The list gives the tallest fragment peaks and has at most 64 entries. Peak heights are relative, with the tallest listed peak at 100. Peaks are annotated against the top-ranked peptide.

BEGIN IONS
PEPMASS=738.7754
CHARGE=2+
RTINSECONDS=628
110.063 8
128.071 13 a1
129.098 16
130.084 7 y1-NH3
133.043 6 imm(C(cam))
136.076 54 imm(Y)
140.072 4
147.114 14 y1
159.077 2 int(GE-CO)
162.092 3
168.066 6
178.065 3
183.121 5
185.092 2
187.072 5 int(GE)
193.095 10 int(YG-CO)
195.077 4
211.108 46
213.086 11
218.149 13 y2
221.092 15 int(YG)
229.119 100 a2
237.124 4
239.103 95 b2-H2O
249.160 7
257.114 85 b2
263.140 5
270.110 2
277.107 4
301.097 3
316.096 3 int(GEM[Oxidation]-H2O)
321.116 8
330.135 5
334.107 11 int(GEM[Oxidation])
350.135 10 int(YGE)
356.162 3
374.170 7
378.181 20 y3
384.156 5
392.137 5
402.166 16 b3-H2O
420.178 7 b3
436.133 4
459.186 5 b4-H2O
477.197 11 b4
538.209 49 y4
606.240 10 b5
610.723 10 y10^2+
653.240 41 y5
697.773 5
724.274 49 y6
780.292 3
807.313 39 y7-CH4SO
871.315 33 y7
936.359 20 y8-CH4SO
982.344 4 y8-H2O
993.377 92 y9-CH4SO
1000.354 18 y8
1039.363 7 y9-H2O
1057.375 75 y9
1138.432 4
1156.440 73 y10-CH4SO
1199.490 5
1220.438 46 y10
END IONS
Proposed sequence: [Delta:H(2)C(2)]-ETYGEM[Oxidation]ADC[Carbamidomethyl]C[Carbamidomethyl]AK - likely

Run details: Organism(s): Homo sapiens. Conditions of this sample: material: amniotic fluid. Digested with trypsin. Instrument for these spectra: Orbitrap Exploris 480.